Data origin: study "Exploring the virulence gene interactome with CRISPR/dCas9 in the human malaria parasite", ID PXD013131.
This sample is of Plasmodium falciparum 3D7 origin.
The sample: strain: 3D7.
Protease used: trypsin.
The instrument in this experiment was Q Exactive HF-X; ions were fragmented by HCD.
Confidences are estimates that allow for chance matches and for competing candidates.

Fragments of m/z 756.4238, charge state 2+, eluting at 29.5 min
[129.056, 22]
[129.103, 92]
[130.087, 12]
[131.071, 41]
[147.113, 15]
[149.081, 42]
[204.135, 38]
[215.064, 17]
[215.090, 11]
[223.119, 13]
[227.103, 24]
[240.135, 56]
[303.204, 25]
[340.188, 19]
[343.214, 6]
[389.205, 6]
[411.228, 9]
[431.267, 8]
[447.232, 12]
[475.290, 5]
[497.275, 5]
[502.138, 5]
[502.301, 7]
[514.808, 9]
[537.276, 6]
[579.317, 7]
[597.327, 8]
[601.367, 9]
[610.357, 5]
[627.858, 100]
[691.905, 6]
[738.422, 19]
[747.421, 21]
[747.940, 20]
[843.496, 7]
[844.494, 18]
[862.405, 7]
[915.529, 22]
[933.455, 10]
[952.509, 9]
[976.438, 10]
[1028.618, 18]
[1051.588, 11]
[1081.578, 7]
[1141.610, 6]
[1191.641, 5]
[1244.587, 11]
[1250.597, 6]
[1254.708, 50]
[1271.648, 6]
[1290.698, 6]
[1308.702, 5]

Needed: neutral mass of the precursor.
Evaluating 2 × (m/z − 1.00728) gives 1510.833 Da.

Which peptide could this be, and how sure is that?
EKPELAKDVAQVGK
Estimated confidence: near certain, 99%

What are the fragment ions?
147.113 (y1), 204.135 (y2), 303.204 (y3), 431.267 (y4), 502.301 (y5), 601.367 (y6), 844.494 (y8), 915.529 (y9), 1028.618 (y10), 514.808 (y10++), 1254.708 (y12), 627.858 (y12++), 691.905 (y13++), 597.327 (b5), 129.103 (y1-H2O), 130.087 (y1-NH3), 240.135 (b2-H2O), 579.317 (b5-H2O), 497.275 (b9-NH3++), 1191.641 (b11-H2O), 1290.698 (b12-H2O), 747.421 (precursor-H2O++), 227.103 (internal PE), 340.188 (internal PEL), 411.228 (internal PELA)

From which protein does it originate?
High mobility group protein B2 (PF3D7_0817900, Q8IB14), residues 45 to 58.

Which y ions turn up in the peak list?
y1, y2, y3, y4, y5, y6, y8, y9, y10, y12 and y13.

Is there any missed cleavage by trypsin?
Number missed: 1, directly after K7.

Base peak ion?
The peak at m/z 627.858 is the ion y12++, which here means the last 12 residues (PELAKDVAQVGK), charge 2+.